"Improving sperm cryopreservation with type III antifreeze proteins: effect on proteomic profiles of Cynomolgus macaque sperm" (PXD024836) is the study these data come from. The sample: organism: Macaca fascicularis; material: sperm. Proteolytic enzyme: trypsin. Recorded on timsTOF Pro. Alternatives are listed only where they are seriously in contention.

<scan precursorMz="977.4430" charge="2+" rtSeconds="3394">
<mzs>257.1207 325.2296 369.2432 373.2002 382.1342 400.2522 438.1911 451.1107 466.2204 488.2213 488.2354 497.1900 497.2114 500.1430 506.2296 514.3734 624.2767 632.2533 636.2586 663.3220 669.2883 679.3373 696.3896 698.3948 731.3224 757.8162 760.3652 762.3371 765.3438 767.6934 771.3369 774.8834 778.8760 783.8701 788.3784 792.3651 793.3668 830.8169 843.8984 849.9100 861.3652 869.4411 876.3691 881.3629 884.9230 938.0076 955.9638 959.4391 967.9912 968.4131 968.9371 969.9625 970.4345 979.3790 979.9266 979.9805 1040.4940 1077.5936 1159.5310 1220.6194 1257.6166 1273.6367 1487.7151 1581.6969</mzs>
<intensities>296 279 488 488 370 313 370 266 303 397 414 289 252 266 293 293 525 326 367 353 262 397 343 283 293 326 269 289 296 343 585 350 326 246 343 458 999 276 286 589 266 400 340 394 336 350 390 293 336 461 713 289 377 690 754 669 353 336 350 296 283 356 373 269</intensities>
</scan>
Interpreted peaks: 488.2354 is y4, 1581.6969 is b13, 771.3369 is y6-17, 884.9230 is y14-17^2+, 968.9371 is p-17^2+
Proposed sequence: [Gln->pyro-Glu]-QGTELQFEHLNWDPEK - 0.60; or none of these - 0.40
Observed mass: 1952.871 Da